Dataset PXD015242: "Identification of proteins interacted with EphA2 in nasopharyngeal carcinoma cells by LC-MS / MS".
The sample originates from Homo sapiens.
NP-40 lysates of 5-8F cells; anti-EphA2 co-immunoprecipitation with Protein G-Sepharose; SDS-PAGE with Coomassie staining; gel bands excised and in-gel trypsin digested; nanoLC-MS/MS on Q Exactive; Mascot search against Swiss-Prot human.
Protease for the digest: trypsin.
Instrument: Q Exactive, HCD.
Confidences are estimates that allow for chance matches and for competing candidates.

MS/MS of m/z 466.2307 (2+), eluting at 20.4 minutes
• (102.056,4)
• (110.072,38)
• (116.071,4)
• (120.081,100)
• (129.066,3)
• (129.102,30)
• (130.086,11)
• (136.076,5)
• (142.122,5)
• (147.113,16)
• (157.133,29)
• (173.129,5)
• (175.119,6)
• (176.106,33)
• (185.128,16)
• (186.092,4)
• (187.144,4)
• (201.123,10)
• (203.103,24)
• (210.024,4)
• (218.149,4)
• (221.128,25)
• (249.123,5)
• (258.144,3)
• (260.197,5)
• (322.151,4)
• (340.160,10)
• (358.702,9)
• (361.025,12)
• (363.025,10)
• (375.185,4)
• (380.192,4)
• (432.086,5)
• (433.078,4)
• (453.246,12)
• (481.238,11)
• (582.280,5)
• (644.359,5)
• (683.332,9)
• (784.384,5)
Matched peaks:
mz,ion
203.103,y2 +PS
340.160,y3 +H
453.246,y4 +I
582.280,y5 +E
683.332,y6 +T
784.384,y7 +T
249.123,b2 +FT
322.151,y3-H2O
221.128,a2
380.192,internal EIH
481.238,internal TEIH
102.056,imm(E)
110.072,imm(H)
120.081,imm(F)
Match: FTTEIHPS - 0.99
Precursor mass error: +2.3 ppm; Bond coverage: 6 of 7; Source protein: Ephrin type-A receptor 2 (EPHA2, P29317); Location: 604-611; Order not fixed by the main ion series: P7-S8